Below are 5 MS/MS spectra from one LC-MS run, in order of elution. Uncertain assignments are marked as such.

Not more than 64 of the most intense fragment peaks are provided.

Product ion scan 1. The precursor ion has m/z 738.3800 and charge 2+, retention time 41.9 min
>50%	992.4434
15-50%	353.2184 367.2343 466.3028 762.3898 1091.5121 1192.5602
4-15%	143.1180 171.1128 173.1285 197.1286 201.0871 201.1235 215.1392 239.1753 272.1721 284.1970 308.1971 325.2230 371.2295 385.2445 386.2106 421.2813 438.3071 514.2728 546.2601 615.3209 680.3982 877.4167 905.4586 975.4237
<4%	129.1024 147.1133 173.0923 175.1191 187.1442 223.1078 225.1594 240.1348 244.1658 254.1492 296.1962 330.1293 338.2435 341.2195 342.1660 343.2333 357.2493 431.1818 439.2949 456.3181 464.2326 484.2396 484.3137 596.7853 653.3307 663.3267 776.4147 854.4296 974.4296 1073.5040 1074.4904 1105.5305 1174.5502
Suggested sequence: GLITVN[Deamidated]DFTQNPR - tentative, 50% or GIITVN[Deamidated]DFTQNPR - tentative, 50%
Peak labels for the leading candidate:
y8: 992.44
b4-H2O: 367.23
y6: 762.39
y9: 1091.51
y10: 1192.56
b5-H2O: 466.30
y2: 272.17
b4: 385.24
internal IT: 215.14
y7: 877.42
y5: 615.32
internal TV-CO: 173.13
a2: 143.12
b3: 284.20
b2: 171.11
y3: 386.21
internal IT-H2O: 197.13
internal TV: 201.12
y4: 514.27
y8-NH3: 975.42
y9++: 546.26
y8-H2O: 974.43
internal VN[Deamidated]D: 330.13
b5: 484.31
a5: 456.32
internal IT-CO: 187.14
y1: 175.12
a4: 357.25
y10++: 596.79
y10-H2O: 1174.55
y9-NH3: 1074.49
y11++: 653.33

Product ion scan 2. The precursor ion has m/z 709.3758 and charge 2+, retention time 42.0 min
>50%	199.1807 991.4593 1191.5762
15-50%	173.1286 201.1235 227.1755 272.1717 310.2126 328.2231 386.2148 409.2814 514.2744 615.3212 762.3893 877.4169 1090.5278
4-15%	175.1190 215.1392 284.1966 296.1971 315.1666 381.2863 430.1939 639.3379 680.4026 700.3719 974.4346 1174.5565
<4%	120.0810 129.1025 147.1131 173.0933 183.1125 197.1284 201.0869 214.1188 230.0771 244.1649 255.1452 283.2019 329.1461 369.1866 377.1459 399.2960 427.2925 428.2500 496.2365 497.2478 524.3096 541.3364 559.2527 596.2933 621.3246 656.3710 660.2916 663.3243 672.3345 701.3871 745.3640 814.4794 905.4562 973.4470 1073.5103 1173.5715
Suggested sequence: LITVNDFTQNPR - tentative, 50% or IITVNDFTQNPR - tentative, 50%
Peak labels for the leading candidate:
y8: 991.46
a2: 199.18
y10: 1191.58
y5: 615.32
y6: 762.39
b2: 227.18
y2: 272.17
b3-H2O: 310.21
y7: 877.42
internal TV-CO: 173.13
b3: 328.22
y9: 1090.53
y3: 386.21
y4: 514.27
b4-H2O: 409.28
internal TV: 201.12
y8-NH3: 974.43
y1: 175.12
internal IT: 215.14
internal TVND: 430.19
y10-NH3: 1174.56
internal TVN: 315.17
b6-NH3: 639.34
parent-H2O++: 700.37
a4: 399.30
internal ND: 230.08
internal NDF: 377.15
internal IT-H2O: 197.13
y3-NH3: 369.19
y2-NH3: 255.15
y4-NH3: 497.25
y6-NH3: 745.36
internal TV-H2O: 183.11
y8-H2O: 973.45
internal ITVN: 428.25
y8++: 496.24
b4: 427.29
y9-NH3: 1073.51
b5-NH3: 524.31
F immonium: 120.08
y10++: 596.29
internal VND: 329.15
b5: 541.34
internal VN: 214.12
y10-H2O: 1173.57

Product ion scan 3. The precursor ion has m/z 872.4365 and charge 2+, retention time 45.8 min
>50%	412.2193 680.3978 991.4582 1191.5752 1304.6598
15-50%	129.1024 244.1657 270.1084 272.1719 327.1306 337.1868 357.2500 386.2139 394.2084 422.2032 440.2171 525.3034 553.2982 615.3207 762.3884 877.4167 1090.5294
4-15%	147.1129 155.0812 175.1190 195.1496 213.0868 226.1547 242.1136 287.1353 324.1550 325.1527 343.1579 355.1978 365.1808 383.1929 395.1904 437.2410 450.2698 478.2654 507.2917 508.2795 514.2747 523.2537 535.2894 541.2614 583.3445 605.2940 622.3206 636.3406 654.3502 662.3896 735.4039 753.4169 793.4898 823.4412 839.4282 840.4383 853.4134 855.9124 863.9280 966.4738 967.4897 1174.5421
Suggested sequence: GPDGLITVNDFTQNPR - tentative, 50% or GPDGIITVNDFTQNPR - tentative, 50%
Peak labels for the leading candidate:
y10: 1191.58
y11: 1304.66
y8: 991.46
a5: 412.22
b5: 440.22
y2: 272.17
y6: 762.39
b6: 553.30
b3: 270.11
y9: 1090.53
a6: 525.30
y3: 386.21
y7: 877.42
b5-H2O: 422.20
y5: 615.32
b4: 327.13
b8-H2O: 735.40
a3: 242.11
b6-H2O: 535.29
internal PD: 213.09
y4: 514.27
internal PDGL: 383.19
b7: 654.35
b8: 753.42
parent-NH3++: 863.93
b7-H2O: 636.34
y1: 175.12
b2: 155.08
y10-NH3: 1174.54

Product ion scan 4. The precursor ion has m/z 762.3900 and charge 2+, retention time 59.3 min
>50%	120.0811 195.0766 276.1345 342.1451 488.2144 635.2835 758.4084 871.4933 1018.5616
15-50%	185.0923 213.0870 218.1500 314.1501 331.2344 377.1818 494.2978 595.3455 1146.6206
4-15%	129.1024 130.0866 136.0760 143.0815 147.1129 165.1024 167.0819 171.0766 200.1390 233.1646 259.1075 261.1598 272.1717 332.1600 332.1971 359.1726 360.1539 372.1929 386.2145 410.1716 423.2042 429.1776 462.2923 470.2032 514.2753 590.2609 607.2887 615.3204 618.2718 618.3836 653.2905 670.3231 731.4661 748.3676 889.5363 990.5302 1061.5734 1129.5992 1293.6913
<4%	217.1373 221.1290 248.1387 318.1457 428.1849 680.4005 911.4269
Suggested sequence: [Acetyl]-STFQFLYTYIAK - firm, 99%
Monoisotopic mass: 1522.7708 Da; Share of listed intensity explained: 73%
Peak labels:
y8: 1018.56
y7: 871.49
y6: 758.41
F immonium: 120.08
b4-H2O: 488.21
b5-H2O: 635.28
internal FQ: 276.13
b2-H2O: 213.09
y5: 595.35
y9: 1146.62
y4: 494.30
internal TFQ: 377.18
y2: 218.15
y3: 331.23
b3-H2O: 360.15
y9-NH3: 1129.60
y1: 147.11
y1-H2O: 129.10
b6-H2O: 748.37
y10: 1293.69
internal FQF: 423.20
internal FL-CO: 233.16
Y immonium: 136.08
internal FL: 261.16
y1-NH3: 130.09
internal TFQ-H2O: 359.17
internal YTY-H2O: 410.17
b5: 653.29
y2-H2O: 200.14
internal YTY: 428.18
internal FQ-CO: 248.14
b7-H2O: 911.43

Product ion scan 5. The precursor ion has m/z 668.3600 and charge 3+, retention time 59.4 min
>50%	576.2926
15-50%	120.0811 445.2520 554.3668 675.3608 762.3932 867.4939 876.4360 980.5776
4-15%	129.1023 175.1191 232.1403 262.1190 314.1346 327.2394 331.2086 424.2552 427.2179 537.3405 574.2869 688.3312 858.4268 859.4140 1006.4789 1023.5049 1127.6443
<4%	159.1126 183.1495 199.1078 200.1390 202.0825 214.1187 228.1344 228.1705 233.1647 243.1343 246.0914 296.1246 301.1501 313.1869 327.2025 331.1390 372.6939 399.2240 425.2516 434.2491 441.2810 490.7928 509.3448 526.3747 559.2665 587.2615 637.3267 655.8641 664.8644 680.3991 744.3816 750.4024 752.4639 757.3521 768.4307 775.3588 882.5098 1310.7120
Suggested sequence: KVVNLPTDLFNSVMNVGR - firm, 99%
Monoisotopic mass: 2002.0670 Da; Share of listed intensity explained: 92%
Peak labels:
y5: 576.29
y8: 876.44
y6: 675.36
F immonium: 120.08
y7: 762.39
b9: 980.58
y4: 445.25
b5: 554.37
b8: 867.49
y8-NH3: 859.41
y2: 232.14
internal PTD: 314.13
b10: 1127.64
y8-H2O: 858.43
b5-NH3: 537.34
internal LPTD: 427.22
y9-NH3: 1006.48
y3: 331.21
b3: 327.24
y9: 1023.50
b4-NH3: 424.26
internal PTDLFN: 688.33
y1: 175.12
internal FN: 262.12
internal PTDLF: 574.29
internal NS: 202.08
internal NL-CO: 200.14
internal PTD-H2O: 296.12
internal PT: 199.11
b12-H2O++: 655.86
b9++: 490.79
b12++: 664.86
y7-H2O: 744.38
y5-NH3: 559.27
internal VNL: 327.20
internal VVN: 313.19
internal NL: 228.13
b4: 441.28
b12-H2O: 1310.71
internal VN: 214.12
y7-H2O++: 372.69
internal MN: 246.09
internal NSV: 301.15
a5: 526.37
b8++: 434.25
b7: 752.46
b2: 228.17

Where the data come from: Material from Homo sapiens was analysed. Fragmentation was carried out by HCD.